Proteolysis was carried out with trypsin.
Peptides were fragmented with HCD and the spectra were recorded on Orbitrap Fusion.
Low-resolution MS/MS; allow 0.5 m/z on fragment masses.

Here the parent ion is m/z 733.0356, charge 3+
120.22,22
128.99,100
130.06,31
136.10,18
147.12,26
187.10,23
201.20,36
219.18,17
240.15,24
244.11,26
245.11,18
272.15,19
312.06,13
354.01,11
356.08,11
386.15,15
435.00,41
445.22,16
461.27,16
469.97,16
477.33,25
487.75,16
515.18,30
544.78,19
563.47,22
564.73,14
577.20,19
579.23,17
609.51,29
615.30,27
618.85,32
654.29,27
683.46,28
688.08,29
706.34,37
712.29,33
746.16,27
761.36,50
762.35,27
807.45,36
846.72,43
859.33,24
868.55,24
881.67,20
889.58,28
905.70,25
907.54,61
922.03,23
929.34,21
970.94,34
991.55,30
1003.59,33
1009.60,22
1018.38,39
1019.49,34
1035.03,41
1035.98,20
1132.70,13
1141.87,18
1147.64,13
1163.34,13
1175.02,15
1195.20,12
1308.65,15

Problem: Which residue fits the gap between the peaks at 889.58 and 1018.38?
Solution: The spacing comes out at 128.80. That corresponds to glutamate (E), residue mass 129.04.

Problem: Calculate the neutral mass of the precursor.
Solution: (m/z − 1.00728) × 3 = 2196.085 Da.

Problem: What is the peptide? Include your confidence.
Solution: KSFNDDVM[Oxidation]LIEKFVENPR
Est. probability: 99%

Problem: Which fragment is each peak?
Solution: 120.22 = immonium F, 272.15 = y2+, 354.01 = b6++, 386.15 = y3+, 445.22 = y7++, 477.33 = b4+ or b8++, 515.18 = y4+, 746.16 = y12++, 761.36 = y6+, 762.35 = y6+ isotope, 889.58 = y7+, 991.55 = y16++, 1018.38 = y8+, 1035.03 = y17++, 1308.65 = b11+

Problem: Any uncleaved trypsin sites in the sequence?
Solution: 2, on the C-terminal side of K1 and K12.

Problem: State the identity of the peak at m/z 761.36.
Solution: m/z 761.36: y6+, the last 6 residues (FVENPR), charge 1+.